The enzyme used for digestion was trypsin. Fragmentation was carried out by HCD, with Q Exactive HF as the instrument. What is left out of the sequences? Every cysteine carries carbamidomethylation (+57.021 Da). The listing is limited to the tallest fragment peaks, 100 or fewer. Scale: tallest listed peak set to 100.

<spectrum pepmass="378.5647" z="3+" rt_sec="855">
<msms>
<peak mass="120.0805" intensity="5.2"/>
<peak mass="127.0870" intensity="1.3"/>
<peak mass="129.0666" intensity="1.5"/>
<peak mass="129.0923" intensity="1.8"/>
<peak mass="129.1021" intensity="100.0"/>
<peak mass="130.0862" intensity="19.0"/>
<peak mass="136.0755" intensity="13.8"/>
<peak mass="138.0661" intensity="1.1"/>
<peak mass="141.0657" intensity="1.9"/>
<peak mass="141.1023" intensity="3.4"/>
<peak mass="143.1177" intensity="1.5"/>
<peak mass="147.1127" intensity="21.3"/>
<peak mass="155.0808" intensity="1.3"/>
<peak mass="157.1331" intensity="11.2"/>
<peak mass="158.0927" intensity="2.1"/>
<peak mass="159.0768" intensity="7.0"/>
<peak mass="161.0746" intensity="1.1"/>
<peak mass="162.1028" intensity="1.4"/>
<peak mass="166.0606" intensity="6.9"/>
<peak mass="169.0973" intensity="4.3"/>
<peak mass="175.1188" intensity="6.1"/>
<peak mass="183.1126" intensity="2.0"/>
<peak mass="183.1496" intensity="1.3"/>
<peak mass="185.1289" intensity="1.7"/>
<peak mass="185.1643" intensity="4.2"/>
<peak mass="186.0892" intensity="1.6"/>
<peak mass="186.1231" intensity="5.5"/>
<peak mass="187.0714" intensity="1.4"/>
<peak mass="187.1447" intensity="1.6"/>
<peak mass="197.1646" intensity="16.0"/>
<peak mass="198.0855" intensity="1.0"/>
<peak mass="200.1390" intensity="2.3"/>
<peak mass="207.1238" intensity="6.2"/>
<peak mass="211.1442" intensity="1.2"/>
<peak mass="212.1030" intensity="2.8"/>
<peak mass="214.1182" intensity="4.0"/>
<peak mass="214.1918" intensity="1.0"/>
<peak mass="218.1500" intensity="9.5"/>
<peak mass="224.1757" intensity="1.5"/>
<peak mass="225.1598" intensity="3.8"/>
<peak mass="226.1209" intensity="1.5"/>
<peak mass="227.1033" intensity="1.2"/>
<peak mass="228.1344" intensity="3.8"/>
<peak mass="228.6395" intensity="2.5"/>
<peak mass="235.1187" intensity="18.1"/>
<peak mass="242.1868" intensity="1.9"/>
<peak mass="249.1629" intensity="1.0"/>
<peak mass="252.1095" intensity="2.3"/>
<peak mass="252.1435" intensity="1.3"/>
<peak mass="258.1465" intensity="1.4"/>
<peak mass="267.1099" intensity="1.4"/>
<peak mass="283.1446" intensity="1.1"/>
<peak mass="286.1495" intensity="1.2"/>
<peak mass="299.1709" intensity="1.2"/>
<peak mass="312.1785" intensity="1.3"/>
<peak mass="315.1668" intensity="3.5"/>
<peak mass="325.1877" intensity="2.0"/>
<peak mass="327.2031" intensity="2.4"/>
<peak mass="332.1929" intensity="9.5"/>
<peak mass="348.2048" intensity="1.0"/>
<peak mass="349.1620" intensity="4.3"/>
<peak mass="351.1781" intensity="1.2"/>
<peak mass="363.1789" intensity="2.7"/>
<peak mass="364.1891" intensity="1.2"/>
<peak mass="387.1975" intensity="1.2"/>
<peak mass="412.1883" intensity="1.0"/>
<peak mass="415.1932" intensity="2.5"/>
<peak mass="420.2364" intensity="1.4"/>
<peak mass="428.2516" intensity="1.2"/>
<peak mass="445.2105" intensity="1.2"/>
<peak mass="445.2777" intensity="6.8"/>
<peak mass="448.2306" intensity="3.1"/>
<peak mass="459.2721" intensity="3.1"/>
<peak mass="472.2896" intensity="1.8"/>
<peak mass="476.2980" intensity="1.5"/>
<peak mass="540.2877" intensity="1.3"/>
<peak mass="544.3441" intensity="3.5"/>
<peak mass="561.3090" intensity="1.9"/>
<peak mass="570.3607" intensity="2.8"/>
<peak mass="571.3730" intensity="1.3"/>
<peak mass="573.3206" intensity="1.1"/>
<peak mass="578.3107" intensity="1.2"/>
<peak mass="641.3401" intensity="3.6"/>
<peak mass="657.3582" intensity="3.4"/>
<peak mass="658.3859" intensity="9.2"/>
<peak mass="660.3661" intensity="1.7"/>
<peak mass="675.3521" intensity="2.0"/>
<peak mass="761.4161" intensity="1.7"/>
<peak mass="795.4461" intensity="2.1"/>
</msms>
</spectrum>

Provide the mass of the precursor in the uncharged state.
First m/z − 1.00728, then × 3: 1132.672 Da.

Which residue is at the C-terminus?
Lysine (K)

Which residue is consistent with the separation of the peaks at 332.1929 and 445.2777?
Peak-to-peak difference 113.0848; matches leucine or isoleucine (L/I), residue mass 113.0841.

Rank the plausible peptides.
KIPHNVLNAK
Assignment confidence: firm, 99%
Next best: nothing close

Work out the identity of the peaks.
* 129.1021 = y(1)-H2O
* 130.0862 = y(1)-NH3
* 147.1127 = y(1)
* 200.1390 = y(2)-H2O
* 214.1918 = a(2)
* 218.1500 = y(2)
* 224.1757 = b(2)-H2O
* 225.1598 = b(2)-NH3
* 242.1868 = b(2)
* 299.1709 = LNA internal
* 315.1668 = y(3)-NH3
* 327.2031 = NVL internal
* 332.1929 = y(3)
* 348.2048 = IPH internal
* 349.1620 = PHN internal
* 351.1781 = HNV internal
* 428.2516 = y(4)-NH3
* 445.2777 = y(4)
* 448.2306 = PHNV internal
* 459.2721 = b(4)-NH3
* 476.2980 = b(4)
* 544.3441 = y(5)
* 658.3859 = y(6)
* 795.4461 = y(7)

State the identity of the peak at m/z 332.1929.
m/z 332.1929: y(3), the last 3 residues (NAK), charge 1+.

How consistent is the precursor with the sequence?
The calculated m/z comes out at 378.5645, for an error of +0.5 ppm.

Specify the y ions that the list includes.
y1, y2, y3, y4, y5, y6 and y7.